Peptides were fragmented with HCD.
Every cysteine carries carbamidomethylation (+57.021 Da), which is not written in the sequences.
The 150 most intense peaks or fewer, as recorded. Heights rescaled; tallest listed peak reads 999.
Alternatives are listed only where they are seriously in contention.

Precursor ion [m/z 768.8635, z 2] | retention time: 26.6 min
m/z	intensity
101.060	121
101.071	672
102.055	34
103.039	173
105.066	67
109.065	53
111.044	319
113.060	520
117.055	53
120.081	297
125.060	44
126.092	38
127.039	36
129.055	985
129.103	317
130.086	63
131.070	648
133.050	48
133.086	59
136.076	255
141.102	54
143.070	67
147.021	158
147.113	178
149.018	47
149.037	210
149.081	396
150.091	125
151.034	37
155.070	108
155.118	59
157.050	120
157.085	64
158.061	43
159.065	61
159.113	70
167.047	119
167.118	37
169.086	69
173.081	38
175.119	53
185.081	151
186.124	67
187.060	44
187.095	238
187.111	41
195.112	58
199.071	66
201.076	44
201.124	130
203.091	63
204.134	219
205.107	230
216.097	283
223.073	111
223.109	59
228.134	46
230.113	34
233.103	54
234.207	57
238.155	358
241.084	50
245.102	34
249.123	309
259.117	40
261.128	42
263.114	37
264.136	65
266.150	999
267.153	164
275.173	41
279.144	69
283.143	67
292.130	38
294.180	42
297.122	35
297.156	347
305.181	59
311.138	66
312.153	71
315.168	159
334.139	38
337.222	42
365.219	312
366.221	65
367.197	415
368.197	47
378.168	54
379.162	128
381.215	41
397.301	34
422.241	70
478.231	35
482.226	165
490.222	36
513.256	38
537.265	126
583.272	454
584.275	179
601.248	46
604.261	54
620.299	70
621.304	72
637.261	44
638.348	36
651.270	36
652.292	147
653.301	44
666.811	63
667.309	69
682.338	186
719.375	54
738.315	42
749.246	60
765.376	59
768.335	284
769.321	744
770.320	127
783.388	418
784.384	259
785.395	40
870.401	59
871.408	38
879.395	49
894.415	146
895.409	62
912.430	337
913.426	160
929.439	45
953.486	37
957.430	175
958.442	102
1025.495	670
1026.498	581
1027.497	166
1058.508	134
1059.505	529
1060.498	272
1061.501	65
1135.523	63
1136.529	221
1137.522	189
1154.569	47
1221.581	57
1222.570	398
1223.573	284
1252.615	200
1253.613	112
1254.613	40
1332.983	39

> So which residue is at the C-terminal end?
Lysine (K).

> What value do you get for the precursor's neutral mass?
Neutral mass = 2 × (m/z − 1.00728) = 1535.712 Da.

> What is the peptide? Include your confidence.
1. VSQYFQ[+0.9840]TVTDYGK [very strong, 99%]

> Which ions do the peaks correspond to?
y1: 147.113
y2: 204.134
y3: 367.197
y4: 482.226
y5: 583.272
y6: 682.338
y7: 783.388
y8: 912.430
y9: 1059.505
y10: 1222.570
b3: 315.168
b4: 478.231
y1-H2O: 129.103
y1-NH3: 130.086
y2-H2O: 186.124
y7-H2O: 765.376
y8-H2O: 894.415
y11-H2O++: 666.811
b3-H2O: 297.156
a2: 159.113
int(FQ[+0.9840]T): 378.168
int(SQY): 379.162
Imm-Q: 101.071
Imm-F: 120.081
Imm-Y: 136.076
y3 iso1: 368.197
y5 iso1: 584.275
y11-H2O++ iso1: 667.309
y7 iso1: 784.384
y8 iso1: 913.426
y10 iso1: 1223.573